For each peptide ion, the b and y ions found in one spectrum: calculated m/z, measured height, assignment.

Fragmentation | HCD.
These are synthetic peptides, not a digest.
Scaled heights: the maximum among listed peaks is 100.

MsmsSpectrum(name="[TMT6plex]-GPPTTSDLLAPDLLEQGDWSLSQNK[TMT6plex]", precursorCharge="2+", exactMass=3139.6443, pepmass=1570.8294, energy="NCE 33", peak_mz=[287.1917, 376.2757, 384.2444, 490.3187, 582.3448, 618.3773, 683.3926, 705.4092, 770.4246, 818.4933, 885.4515, 905.5254, 998.5356, 1091.6046, 1111.6196, 1182.6567, 1263.6531, 1391.7117, 1394.7365, 1959.0021], relInt=[26, 24, 10, 21, 13, 13, 12, 43, 9, 16, 81, 18, 35, 49, 56, 100, 16, 6, 18, 9], ann=["b1+", "y1+", "b2+", "y2+", "b4+", "y3+", "b5+", "y4+", "b6+", "y5+", "b7+", "y6+", "b8+", "y7+", "b9+", "b10+", "y9+", "y10+", "b12+", "y15+"])

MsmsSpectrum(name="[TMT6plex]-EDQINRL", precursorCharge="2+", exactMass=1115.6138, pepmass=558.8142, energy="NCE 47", peak_mz=[132.1019, 288.2030, 359.2128, 402.2459, 474.2397, 493.2668, 515.3300, 602.2983, 643.3886, 715.3824, 758.4155, 829.4253], relInt=[2, 7, 19, 17, 100, 2, 3, 80, 24, 12, 7, 11], ann=["y1+", "y2+", "b1+", "y3+", "b2+", "b6++", "y4+", "b3+", "y5+", "b4+", "y6+", "b5+"])

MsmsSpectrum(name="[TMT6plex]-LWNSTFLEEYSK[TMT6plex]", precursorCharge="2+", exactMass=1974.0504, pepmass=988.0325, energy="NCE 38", peak_mz=[343.2543, 376.2757, 463.3078, 529.3336, 626.3711, 643.3765, 730.4086, 755.4137, 831.4562, 884.4563, 978.5247, 997.5403, 1091.6086, 1144.6088, 1220.6512, 1245.6565, 1332.6885, 1349.6938, 1446.7314, 1512.7572, 1632.8107], relInt=[100, 35, 36, 28, 31, 24, 14, 20, 18, 16, 17, 13, 11, 10, 11, 6, 9, 8, 6, 2, 4], ann=["b1+", "y1+", "y2+", "b2+", "y3+", "b3+", "b4+", "y4+", "b5+", "y5+", "b6+", "y6+", "b7+", "y7+", "b8+", "y8+", "y9+", "b9+", "y10+", "b10+", "y11+"])

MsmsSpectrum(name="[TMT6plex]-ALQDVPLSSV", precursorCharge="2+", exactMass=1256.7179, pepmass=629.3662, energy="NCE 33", peak_mz=[118.0863, 205.1183, 292.1503, 301.2073, 405.2344, 414.2914, 502.2871, 542.3500, 657.3769, 756.4453, 853.4981, 966.5822, 1053.6141], relInt=[5, 17, 10, 4, 1, 6, 27, 5, 94, 100, 4, 13, 4], ann=["y1+", "y2+", "y3+", "b1+", "y4+", "b2+", "y5+", "b3+", "b4+", "b5+", "b6+", "b7+", "b8+"])

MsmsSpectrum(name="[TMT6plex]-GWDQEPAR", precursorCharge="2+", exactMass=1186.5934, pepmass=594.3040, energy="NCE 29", peak_mz=[175.1190, 287.1917, 343.2088, 472.2514, 473.2710, 588.2979, 600.3100, 715.3369, 716.3565, 845.3991, 901.4163, 1013.4890], relInt=[23, 5, 52, 1, 6, 100, 98, 5, 9, 66, 5, 15], ann=["y1+", "b1+", "y3+", "y4+", "b2+", "b3+", "y5+", "y6+", "b4+", "b5+", "y7+", "b7+"])

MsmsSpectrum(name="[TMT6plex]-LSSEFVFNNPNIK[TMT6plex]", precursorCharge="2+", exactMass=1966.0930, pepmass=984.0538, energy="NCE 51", peak_mz=[343.2543, 376.2757, 430.2863, 517.3184, 603.4027, 646.3609, 700.4555, 793.4293, 892.4977], relInt=[63, 31, 46, 41, 4, 100, 6, 35, 8], ann=["b1+", "y1+", "b2+", "b3+", "y3+", "b4+", "y4+", "b5+", "b6+"])

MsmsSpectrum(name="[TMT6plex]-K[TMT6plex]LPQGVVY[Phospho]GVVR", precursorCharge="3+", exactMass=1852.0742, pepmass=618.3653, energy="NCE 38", peak_mz=[175.1190, 274.1874, 294.2177, 350.7597, 373.2558, 386.6913, 399.2861, 463.3154, 491.8261, 541.3604, 577.2919, 587.4281, 590.8945, 673.3069, 700.5121, 712.4094, 740.9201, 772.3753, 790.4543, 839.9885, 871.4437, 925.6235, 928.4652, 982.6450, 1081.7134, 1153.5765, 1266.6606], relInt=[100, 22, 68, 95, 3, 5, 6, 48, 55, 73, 13, 32, 61, 19, 20, 24, 61, 23, 27, 16, 8, 3, 33, 2, 3, 37, 6], ann=["y1+", "y2+", "b1++", "b2++", "y3+", "y6++", "b3++", "b4++", "b5++", "b6++", "y10++", "b1+", "b7++", "y5+", "b2+", "b8++", "b9++", "y6+", "b10++", "b11++", "y7+", "b4+", "y8+", "b5+", "b6+", "y10+", "y11+"])

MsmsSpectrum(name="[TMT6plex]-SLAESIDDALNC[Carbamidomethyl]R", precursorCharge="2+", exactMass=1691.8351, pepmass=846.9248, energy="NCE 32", peak_mz=[175.1190, 317.2022, 335.1496, 430.2863, 449.1925, 501.3234, 562.2766, 630.3660, 633.3137, 717.3980, 748.3406, 830.4821, 863.3676, 945.5090, 976.4517, 1060.5360, 1063.4836, 1131.5731, 1192.5262, 1244.6571, 1263.5634, 1358.7001, 1376.6475, 1518.7307], relInt=[13, 27, 6, 26, 5, 23, 4, 31, 100, 16, 51, 10, 11, 37, 6, 62, 21, 16, 12, 9, 19, 5, 11, 4], ann=["y1+", "b1+", "y2+", "b2+", "y3+", "b3+", "y4+", "b4+", "y5+", "b5+", "y6+", "b6+", "y7+", "b7+", "y8+", "b8+", "y9+", "b9+", "y10+", "b10+", "y11+", "b11+", "y12+", "b12+"])

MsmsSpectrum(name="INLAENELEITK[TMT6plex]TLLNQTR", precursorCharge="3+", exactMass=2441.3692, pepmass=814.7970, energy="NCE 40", peak_mz=[175.1190, 228.1343, 276.1666, 341.2183, 404.2252, 518.2681, 541.2980, 601.8746, 631.3522, 652.3984, 708.9404, 744.4363, 773.4617, 830.0038, 845.4839, 894.5250, 951.5465, 1016.0678, 1051.5864, 1202.7418, 1303.7896, 1416.8735, 1545.9161], relInt=[29, 100, 5, 15, 3, 9, 3, 6, 14, 16, 14, 7, 14, 16, 15, 8, 8, 8, 9, 4, 10, 6, 3], ann=["y1+", "b2+", "y2+", "b3+", "y3+", "y4+", "b5+", "y8++", "y5+", "y9++", "y10++", "y6+", "y11++", "y12++", "y7+", "y13++", "y14++", "y15++", "y16++", "y8+", "y9+", "y10+", "y11+"])